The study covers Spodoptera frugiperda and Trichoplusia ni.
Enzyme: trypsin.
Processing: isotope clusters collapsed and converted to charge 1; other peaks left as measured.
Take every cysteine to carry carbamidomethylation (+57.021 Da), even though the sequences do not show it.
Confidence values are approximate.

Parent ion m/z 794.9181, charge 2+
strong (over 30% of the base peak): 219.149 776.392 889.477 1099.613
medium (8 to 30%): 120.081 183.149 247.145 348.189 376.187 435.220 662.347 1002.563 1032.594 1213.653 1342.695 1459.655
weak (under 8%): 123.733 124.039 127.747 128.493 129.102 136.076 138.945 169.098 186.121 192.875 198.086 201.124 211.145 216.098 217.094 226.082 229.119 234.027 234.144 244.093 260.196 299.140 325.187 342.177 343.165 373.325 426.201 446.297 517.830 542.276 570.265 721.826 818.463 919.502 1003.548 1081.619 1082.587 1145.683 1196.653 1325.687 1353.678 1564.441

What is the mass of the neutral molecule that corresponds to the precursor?
By the relation M = (m/z − 1.00728) × 2, M is 1587.822 Da.

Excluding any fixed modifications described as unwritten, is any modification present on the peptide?
No modifications to list.

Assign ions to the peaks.
234.144  y2
348.189  y3
435.220  y4
662.347  y6
776.392  y7
889.477  y8
1002.563  y9
1099.613  y10
1213.653  y11
1342.695  y12
247.145  b2
376.187  b3
129.102  y1-H2O
1082.587  y10-NH3
1325.687  y12-NH3
219.149  a2
183.149  int PI-CO
201.124  int LS
211.145  int PI
216.098  int EN-CO
226.082  int EN-H2O
229.119  int VE
244.093  int EN
325.187  int NPI
342.177  int LNN
120.081  F immonium

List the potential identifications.
FVENPILNNLSNSK, probability 0.99

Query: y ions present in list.
y2, y3, y4, y6, y7, y8, y9, y10, y11 and y12.

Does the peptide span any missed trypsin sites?
None present.

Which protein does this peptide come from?
Uncharacterized protein LOC113498792 (LOC113498792, A0A7E5W275, Trichoplusia ni), residues 119 to 132.